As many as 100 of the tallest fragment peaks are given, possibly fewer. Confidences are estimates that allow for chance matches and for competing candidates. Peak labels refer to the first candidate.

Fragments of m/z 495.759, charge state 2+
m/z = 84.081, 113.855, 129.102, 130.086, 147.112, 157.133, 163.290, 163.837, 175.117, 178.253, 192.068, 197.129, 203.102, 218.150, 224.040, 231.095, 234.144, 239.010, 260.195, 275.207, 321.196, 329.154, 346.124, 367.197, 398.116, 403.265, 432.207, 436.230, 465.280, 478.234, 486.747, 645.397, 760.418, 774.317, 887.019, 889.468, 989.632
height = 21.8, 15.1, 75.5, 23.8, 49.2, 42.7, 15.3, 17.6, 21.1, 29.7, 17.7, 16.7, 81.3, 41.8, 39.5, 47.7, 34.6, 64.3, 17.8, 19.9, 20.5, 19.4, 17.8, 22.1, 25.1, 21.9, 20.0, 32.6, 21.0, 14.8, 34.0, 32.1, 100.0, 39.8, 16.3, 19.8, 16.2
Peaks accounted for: y1 147.112 | y2 275.207 | y3 403.265 | y5 645.397 | y6 760.418 | y7 889.468 | b2 231.095 | b3 346.124 | y1-H2O 129.102 | y1-NH3 130.086 | y7-H2O^2 436.230 | a2 203.102 | prec-H2O^2 486.747 | imm(K-NH3) 84.081
Sequence: TEDIEQKK
Probability: 0.99
Formula: C41H71N11O17; Calculated monoisotopic mass: 989.5029 Da; Bond coverage: 6 of 7; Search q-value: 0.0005; Precursor neutral mass: 989.503 Da

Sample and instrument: Sample conditions: organism: Saccharomyces cerevisiae. Proteins were cut into peptides with trypsin. Dissociation method: HCD.